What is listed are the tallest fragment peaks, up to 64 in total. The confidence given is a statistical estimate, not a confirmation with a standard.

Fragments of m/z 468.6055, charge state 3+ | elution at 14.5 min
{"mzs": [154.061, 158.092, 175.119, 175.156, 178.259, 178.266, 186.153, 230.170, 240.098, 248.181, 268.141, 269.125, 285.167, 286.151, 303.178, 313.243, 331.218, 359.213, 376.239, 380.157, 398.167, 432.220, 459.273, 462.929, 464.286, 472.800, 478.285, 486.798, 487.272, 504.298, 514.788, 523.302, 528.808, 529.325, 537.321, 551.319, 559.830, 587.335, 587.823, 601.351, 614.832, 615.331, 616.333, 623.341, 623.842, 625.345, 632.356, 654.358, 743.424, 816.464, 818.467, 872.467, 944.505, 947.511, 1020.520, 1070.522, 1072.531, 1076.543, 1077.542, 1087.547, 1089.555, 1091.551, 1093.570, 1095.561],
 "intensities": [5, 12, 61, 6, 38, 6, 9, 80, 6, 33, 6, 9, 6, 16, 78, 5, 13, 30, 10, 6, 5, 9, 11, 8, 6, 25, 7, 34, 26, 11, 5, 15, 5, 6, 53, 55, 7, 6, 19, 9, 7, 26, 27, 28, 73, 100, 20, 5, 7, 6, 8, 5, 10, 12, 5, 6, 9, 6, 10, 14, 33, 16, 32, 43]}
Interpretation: (tmt)-EQQK(tmt)EQR
Reliability: very strong, 99%
PTMs: a TMT 6/10/11-plex tag on the N-terminus and a TMT 6/10/11-plex tag on K4 | Formula: C53[13C]8H104N16[15N]2O19 | Share of listed intensity explained: 40% | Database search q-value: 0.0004
Annotated peaks: y1+ at 175.119, y2+ at 303.178, y3+ at 432.220, y5++ at 459.273, y6++ at 523.302, b1+ at 359.213, b2+ at 487.272, b3+ at 615.331, b4++ at 486.798, b5++ at 551.319, y1-NH3+ at 158.092, y2-H2O+ at 285.167, y2-NH3+ at 286.151, y6-NH3++ at 514.788, b4-NH3++ at 478.285, a1+ at 331.218, a3+ at 587.335, p-NH3+++ at 462.929, QQK(tmt)E internal at 743.424, tag ion at 230.170

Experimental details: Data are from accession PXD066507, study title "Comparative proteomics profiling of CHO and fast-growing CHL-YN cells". Organism of origin: Cricetulus griseus. Sample conditions: tmt channels: CHO-K1-IgG cells, CHL-YN-IgG cells, lung tissue (triplicates); fraction: 24. Digestion protease: trypsin. Acquisition: HCD on Orbitrap Fusion Lumos.